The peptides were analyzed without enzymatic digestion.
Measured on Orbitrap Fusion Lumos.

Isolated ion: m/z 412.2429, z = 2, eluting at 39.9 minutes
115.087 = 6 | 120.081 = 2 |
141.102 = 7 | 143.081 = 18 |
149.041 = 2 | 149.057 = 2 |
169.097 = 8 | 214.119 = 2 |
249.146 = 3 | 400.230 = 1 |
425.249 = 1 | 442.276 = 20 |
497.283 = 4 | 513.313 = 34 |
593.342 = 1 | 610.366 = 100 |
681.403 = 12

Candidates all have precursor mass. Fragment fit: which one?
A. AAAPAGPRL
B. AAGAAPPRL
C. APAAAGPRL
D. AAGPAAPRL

The answer is A, AAAPAGPRL. b and y ions matched to peaks: 6 for A, 2 for B, 3 for C and 2 for D.

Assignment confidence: fairly confident, 95%
Fragment assignments:
115.087	a2
141.102	internal-AP-CO
143.081	b2
169.097	internal-AP
214.119	b3
425.249	y4-NH3
442.276	y4
513.313	y5
593.342	y6-NH3
610.366	y6
681.403	y7